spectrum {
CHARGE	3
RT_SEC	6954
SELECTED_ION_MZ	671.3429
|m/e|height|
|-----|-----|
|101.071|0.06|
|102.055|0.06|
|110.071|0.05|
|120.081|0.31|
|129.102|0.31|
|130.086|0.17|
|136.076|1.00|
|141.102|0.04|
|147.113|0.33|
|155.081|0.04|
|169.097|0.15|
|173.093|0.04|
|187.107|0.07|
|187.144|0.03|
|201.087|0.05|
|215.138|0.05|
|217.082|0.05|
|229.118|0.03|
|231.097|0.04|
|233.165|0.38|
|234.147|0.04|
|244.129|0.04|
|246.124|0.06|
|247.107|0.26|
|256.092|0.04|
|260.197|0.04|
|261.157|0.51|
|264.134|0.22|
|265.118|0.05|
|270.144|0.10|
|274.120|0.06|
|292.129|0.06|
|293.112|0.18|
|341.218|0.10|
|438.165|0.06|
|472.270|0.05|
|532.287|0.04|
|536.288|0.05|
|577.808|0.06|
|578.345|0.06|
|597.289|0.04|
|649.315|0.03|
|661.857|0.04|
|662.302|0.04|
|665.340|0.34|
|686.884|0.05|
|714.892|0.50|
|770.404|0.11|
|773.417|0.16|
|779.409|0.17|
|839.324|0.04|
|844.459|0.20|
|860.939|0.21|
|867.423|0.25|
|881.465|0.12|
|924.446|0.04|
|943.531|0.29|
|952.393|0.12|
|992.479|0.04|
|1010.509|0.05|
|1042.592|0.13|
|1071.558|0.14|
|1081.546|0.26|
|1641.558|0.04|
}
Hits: {"QYYEGSEIVVAGRIADNK": 0.99}
Mods: none
Calculated monoisotopic mass: 2011.0011 Da
Matched intensity: 67%
Backbone bonds with an ion: 10 of 17
Protein match: Inter-alpha-trypsin inhibitor heavy chain H1 (ITIH1, P19827)
Position in protein: 502-519
Organism: Homo sapiens
Assignments: 101.071 [a1+]; 102.055 [Imm-E]; 129.102 [y1-H2O+]; 130.086 [y1-NH3+]; 136.076 [Imm-Y]; 147.113 [y1+]; 217.082 [int(SE)]; 244.129 [y2-NH3+]; 261.157 [y2+]; 264.134 [a2+]; 265.118 [int(YE-CO)]; 274.120 [b2-H2O+]; 292.129 [b2+]; 293.112 [int(YE)]; 438.165 [b3-NH3+]; 472.270 [y9++]; 578.345 [y11++]; 665.340 [parent-H2O+++]; 714.892 [y14++]; 770.404 [y15-H2O++]; 773.417 [y7+]; 779.409 [y15++]; 839.324 [b7-H2O+]; 844.459 [y8+]; 860.939 [y16++]; 867.423 [b16-H2O++]; 924.446 [b17-H2O++]; 943.531 [y9+]; 952.393 [b8-H2O+]; 1042.592 [y10+]

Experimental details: Derived from Homo sapiens. Recorded for this sample: material: colorectal tissue, microdissected cells (FFPE); clinical group: cancer. The peptides come from proteins digested with trypsin. The peptide ions were fragmented by HCD.